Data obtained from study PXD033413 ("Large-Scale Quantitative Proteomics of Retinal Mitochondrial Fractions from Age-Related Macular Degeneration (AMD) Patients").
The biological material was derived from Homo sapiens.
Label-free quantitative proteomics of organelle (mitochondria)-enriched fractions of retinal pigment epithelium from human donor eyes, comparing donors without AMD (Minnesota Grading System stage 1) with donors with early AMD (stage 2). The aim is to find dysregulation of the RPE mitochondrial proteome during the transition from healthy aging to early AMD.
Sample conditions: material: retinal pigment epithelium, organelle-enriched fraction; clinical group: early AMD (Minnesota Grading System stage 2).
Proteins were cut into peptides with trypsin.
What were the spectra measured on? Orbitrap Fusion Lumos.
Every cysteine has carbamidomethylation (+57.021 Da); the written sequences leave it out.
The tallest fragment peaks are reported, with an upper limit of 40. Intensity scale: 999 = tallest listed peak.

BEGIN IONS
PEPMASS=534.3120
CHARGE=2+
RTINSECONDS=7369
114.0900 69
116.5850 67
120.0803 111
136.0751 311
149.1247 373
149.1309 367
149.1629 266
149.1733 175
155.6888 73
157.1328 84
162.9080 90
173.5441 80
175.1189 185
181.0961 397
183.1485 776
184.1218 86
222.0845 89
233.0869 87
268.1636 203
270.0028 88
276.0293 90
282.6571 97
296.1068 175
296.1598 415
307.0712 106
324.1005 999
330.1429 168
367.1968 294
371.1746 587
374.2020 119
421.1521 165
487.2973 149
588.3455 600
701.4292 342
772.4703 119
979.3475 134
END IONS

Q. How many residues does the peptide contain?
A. Length: 10 residues.

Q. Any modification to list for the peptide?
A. Yes, it bears cyclisation to pyroglutamate on the N-terminus.

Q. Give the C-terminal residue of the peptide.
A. Arginine, i.e. R.

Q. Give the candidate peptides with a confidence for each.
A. [Gln->pyro-Glu]-QLAALTQAIR (firm)

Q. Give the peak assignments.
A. 175.12 [y1]; 268.16 [a3]; 296.16 [b3]; 367.20 [b4]; 487.30 [y4]; 588.35 [y5]; 701.43 [y6]; 772.47 [y7]

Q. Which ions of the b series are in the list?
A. b3 and b4.

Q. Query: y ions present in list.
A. y1, y4, y5, y6 and y7.

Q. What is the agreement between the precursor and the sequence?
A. Theoretical m/z = 534.3140, thus error = -3.8 ppm.